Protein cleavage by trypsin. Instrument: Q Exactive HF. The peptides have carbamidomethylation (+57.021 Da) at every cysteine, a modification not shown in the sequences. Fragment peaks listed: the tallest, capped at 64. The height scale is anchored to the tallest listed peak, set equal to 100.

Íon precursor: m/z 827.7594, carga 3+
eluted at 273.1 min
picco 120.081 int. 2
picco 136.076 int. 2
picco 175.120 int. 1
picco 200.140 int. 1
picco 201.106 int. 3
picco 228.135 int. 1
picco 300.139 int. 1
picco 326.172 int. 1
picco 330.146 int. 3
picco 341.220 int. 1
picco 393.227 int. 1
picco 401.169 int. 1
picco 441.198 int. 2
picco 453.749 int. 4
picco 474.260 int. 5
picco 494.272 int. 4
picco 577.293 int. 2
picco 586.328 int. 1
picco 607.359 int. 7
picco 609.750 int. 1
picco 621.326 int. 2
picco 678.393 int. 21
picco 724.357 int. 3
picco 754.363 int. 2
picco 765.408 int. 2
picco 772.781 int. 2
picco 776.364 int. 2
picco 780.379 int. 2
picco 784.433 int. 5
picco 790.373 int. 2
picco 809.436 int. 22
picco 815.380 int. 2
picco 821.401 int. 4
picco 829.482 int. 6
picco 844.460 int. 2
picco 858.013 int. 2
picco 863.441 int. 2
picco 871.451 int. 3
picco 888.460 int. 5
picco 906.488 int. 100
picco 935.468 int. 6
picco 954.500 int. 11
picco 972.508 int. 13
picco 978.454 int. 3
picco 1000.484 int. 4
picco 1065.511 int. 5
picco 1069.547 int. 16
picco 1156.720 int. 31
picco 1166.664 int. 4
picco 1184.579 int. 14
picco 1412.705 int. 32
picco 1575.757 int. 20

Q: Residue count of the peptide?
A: Residue count: 22.

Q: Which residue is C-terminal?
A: Arginine, i.e. R.

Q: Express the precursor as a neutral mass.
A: Multiplying (m/z − 1.00728) by 3 gives a neutral mass of 2480.256 Da.

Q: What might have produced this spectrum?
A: FSLSLVHSTPVEDYPMALTAFR 0.99

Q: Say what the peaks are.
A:
  120.081 imm F
  136.076 imm Y
  175.120 y1
  300.139 int. PMA
  326.172 int. PVE
  393.227 y3
  441.198 int. PVED
  453.749 y8++
  494.272 y4
  607.359 y5
  678.393 y6
  784.433 b7
  809.436 y7
  871.451 b8
  888.460 y8-H2O
  906.488 y8
  954.500 b9-H2O
  972.508 b9
  1069.547 b10
  1184.579 y10
  1412.705 b13
  1575.757 b14
Apparently also in the isolation window: NLIPFDQM[Oxidation]TIEDLNEAFPETK (3+, m/z 827.74): b2 228.135, b3 341.220, y4 474.260, y5 621.326, y7 821.401